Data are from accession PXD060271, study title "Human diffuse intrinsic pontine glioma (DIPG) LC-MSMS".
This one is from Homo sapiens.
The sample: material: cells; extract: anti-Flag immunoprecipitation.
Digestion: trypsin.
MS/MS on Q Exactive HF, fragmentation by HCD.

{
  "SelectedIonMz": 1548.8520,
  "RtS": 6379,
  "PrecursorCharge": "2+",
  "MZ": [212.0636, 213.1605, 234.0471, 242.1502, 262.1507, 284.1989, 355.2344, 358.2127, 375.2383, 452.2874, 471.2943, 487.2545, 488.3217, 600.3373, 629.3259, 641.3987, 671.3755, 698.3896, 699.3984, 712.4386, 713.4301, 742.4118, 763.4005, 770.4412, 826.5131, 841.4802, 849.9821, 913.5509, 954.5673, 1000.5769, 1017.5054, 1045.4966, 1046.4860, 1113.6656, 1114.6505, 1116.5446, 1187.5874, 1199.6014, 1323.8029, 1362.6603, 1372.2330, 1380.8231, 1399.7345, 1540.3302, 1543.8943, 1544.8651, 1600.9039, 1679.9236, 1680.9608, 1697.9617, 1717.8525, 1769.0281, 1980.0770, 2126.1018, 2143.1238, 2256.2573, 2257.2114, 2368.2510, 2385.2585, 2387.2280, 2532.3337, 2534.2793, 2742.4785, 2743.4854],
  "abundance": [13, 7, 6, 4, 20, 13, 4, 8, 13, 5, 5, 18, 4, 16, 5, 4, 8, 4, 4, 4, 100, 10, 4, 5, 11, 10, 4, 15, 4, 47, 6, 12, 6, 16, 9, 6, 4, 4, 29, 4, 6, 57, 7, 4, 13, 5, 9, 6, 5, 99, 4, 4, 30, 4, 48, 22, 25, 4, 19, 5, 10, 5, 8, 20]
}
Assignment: LVAAPLFELYD(-h2o)NAPGYGPIISSLPQLLSR (prob. 0.85)
PTMs: dehydration on D11
Formula: C146H226N34O40
Monoisotopic mass: 3095.6696 Da
Explained intensity: 79%
Cleavages seen: 23 of 28
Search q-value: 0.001
Protein: Cleavage and polyadenylation specificity factor subunit 5 (NUDT21, O43809)
Location: 193-221
Order taken from the database: L1-V2, D11-N12, P18-I19, P24-Q25, S28-R29
Peak labels:
213.16 b2
242.15 int(QL)
262.15 y2
284.20 b3
355.23 b4
358.21 y3-NH3
375.24 y3
452.29 b5
471.29 y4-NH3
487.25 int(PLFE)
488.32 y4
600.34 int(PLFEL)
712.44 b7
713.43 y6
763.40 int(PLFELY)
826.51 y7
841.48 b8
913.55 y8
954.57 b9
1000.58 y9
1113.67 y10
1323.80 y12
1380.82 y13
1399.73 b13
1540.33 precursor-NH3++
1543.89 y14
1600.90 y15
1679.92 y16-H2O
1680.96 y16-NH3
1697.96 y16
1769.03 y17
1980.08 y19
2126.10 y20-NH3
2143.12 y20
2368.25 y22-NH3
2385.26 y22
2532.33 y23
2742.48 y25
2743.49 y25 isotope